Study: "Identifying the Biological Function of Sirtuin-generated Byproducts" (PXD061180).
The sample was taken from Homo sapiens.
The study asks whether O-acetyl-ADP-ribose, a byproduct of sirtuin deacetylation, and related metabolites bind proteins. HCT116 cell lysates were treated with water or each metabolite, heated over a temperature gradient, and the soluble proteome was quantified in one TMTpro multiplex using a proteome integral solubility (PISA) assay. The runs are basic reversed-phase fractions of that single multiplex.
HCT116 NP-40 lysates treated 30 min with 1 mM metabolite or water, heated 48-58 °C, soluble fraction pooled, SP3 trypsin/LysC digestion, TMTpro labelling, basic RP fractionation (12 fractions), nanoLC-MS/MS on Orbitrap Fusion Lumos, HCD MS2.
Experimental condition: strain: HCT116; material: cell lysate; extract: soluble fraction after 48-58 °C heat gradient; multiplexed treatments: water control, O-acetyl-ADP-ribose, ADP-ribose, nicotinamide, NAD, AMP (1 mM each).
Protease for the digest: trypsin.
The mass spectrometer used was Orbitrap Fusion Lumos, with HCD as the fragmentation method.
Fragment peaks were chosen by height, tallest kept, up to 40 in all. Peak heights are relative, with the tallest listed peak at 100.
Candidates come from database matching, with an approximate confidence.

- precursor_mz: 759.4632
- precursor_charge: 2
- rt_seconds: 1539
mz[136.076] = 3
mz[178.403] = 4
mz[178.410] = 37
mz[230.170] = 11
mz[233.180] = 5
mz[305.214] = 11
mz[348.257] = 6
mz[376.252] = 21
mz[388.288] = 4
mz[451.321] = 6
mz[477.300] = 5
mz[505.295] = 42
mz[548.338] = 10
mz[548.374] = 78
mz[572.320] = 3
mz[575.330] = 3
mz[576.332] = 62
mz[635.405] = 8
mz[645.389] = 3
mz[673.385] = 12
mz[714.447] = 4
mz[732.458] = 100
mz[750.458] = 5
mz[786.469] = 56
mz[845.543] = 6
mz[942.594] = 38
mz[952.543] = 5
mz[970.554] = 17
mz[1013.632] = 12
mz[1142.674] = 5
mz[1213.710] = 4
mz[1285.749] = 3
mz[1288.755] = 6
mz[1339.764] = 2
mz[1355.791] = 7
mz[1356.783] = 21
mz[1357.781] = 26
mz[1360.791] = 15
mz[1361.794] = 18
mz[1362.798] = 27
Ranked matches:
1. [+304.2071]-AEAPLPSPK[+304.2071] (0.99)
Mods: a TMTpro tag on the N-terminus and a TMTpro tag on K9; Molecular formula: C57[13C]14H118N12[15N]4O19; Monoisotopic mass: 1516.9110 Da; Precursor mass error: +0.5 ppm; Matched intensity: 72%; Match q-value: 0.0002; From protein: Neuroblast differentiation-associated protein AHNAK (AHNAK, Q09666); Protein positions: 5104-5112; Protein's organism: Homo sapiens
Peak identities:
m/z 305.214: intact tag
m/z 348.257: a1
m/z 376.252: b1
m/z 451.321: y1
m/z 477.300: a2
m/z 505.295: b2
m/z 548.338: a3
m/z 548.374: y2
m/z 576.332: b3
m/z 635.405: y3
m/z 645.389: a4
m/z 673.385: b4
m/z 714.447: y4-H2O
m/z 732.458: y4
m/z 750.458: precursor-H2O++
m/z 786.469: b5
m/z 845.543: y5
m/z 942.594: y6
m/z 952.543: b7-H2O
m/z 970.554: b7
m/z 1013.632: y7
m/z 1142.674: y8